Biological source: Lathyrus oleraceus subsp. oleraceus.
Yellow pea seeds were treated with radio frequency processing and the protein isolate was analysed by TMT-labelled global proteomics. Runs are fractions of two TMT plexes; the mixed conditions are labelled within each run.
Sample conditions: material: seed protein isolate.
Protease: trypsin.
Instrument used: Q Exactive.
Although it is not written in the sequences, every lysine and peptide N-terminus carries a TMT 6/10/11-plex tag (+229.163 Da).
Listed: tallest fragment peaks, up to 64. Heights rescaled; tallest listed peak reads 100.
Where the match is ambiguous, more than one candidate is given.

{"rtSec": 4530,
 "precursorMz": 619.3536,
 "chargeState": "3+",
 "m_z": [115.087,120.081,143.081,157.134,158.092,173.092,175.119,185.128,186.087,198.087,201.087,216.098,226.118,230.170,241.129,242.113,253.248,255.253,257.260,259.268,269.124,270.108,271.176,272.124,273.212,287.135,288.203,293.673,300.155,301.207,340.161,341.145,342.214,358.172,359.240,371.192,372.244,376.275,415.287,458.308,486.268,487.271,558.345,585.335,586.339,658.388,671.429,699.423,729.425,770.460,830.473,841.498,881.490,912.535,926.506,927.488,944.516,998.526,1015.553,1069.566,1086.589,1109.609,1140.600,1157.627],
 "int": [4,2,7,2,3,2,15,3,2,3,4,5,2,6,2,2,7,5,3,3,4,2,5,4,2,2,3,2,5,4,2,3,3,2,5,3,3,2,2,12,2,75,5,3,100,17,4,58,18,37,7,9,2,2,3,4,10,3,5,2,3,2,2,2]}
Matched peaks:
175.119  y1 +R
288.203  y2 +L
359.240  y3 +A
458.308  y4 +V
658.388  y6 +AE
729.425  y7 +A
830.473  y8 +T
944.516  y9 +N
1015.553  y10 +A
1086.589  y11 +A
1157.627  y12 +A
301.207  b1 +A
372.244  b2 +A
487.271  b3 +D
586.339  b4 +V
699.423  b5 +I
770.460  b6 +A
841.498  b7 +A
912.535  b8 +A
158.092  y1-NH3
271.176  y2-NH3
342.214  y3-NH3
926.506  y9-H2O
927.488  y9-NH3
998.526  y10-NH3
1069.566  y11-NH3
1140.600  y12-NH3
1109.609  b10-H2O
273.212  a1
558.345  a4
671.429  a5
115.087  internal AA-CO
143.081  internal AA
157.134  internal IA-CO
173.092  internal TA
185.128  internal IA
186.087  internal AN
198.087  internal NT-H2O
201.087  internal AE
216.098  internal NT
269.124  internal ANT-H2O
272.124  internal AAE
287.135  internal ANT
300.155  internal AEV
358.172  internal AANT
371.192  internal AAEV
230.170  whole tag
Proposed sequence: AADVIAAANTAAEVALR
Conf.: secure
Modified residues: only the fixed ones
Molecular formula: C77[13C]4H139N22[15N]O26
Calculated monoisotopic mass: 1855.0366 Da
Precursor error: +1.3 ppm
Matched intensity: 92%
Order not fixed by the main ion series: A12-E13